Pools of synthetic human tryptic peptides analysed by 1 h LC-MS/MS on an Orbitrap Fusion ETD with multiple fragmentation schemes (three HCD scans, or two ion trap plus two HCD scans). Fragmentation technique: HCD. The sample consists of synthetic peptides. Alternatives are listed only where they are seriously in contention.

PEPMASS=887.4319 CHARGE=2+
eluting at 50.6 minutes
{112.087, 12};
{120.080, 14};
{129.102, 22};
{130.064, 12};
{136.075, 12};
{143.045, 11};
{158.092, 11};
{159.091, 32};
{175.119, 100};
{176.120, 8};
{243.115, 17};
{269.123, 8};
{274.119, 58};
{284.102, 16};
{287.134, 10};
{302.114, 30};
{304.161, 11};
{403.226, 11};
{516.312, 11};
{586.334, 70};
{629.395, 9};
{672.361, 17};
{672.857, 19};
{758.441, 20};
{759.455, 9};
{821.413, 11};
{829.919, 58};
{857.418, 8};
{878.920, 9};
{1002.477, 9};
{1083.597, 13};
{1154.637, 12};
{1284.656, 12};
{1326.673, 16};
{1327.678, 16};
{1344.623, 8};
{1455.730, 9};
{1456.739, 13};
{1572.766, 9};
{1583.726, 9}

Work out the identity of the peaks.
y1: 175.119
y9++: 586.334
y13++: 829.919
a2: 274.119
imm(W): 159.091
b2: 302.114
y6: 758.441
y11++ isotope: 672.857
y11++: 672.361
y11-NH3 isotope: 1327.678
b2-H2O: 284.102
y11-NH3: 1326.673
y12-NH3 isotope: 1456.739
y8-NH3: 1083.597
y9-NH3: 1154.637
imm(R-NH3): 112.087
y3: 403.226
y2: 304.161
y4: 516.312
y13-NH3++: 821.413
y1-NH3: 158.092
y2-NH3: 287.134
y5: 629.395
precursor-NH3++: 878.920
y12-NH3: 1455.730
y1 isotope: 176.120

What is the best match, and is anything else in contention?
1. DWEGDAWRELLVER - firm, 99%

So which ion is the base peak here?
The annotation at m/z 175.119 is y1, which stands for the last residue (R), charge 1+.

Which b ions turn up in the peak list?
b2.